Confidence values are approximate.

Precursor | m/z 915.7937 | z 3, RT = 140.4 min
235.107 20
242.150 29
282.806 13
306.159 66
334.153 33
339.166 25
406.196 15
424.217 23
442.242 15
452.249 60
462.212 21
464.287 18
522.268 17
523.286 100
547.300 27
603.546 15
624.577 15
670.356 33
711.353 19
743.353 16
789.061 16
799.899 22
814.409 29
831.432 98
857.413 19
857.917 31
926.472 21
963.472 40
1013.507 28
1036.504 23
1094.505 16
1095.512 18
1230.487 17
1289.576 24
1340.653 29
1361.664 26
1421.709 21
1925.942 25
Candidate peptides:
1) FWAGIVFPDITHGSSADLPPNVNYK | very likely, 90%
Mods: none
Precursor error: -0.2 ppm
Cleavages seen: 7 of 24
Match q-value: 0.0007
Source protein: P-type phospholipid transporter (ABCA1, A0A671URA4)
Residues: 536-560
Taxon: Sparus aurata
Measured neutral mass: 2744.359 Da
Peak labels:
235.107 20 ?
242.150 29 AGI internal
282.806 13 ?
306.159 66 a2
334.153 33 b2
339.166 25 ?
406.196 15 ?
424.217 23 y3
442.242 15 ?
452.249 60 ?
462.212 21 b4
464.287 18 ?
522.268 17 PPNVN internal
523.286 100 y4
547.300 27 ?
603.546 15 ?
624.577 15 ?
670.356 33 ?
711.353 19 ?
743.353 16 ?
789.061 16 ?
799.899 22 ?
814.409 29 y7-NH3
831.432 98 y7
857.413 19 ?
857.917 31 ?
926.472 21 ?
963.472 40 ?
1013.507 28 ?
1036.504 23 y19^2+
1094.505 16 ?
1095.512 18 ?
1230.487 17 ?
1289.576 24 ?
1340.653 29 ?
1361.664 26 y13
1421.709 21 ?
1925.942 25 ?

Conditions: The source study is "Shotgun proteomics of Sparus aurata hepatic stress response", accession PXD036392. Derived from Sparus aurata. Conditions of this sample: material: liver; trial: net handling; time: 45 days. Peptides were generated by digestion with trypsin. The instrument was Q Exactive.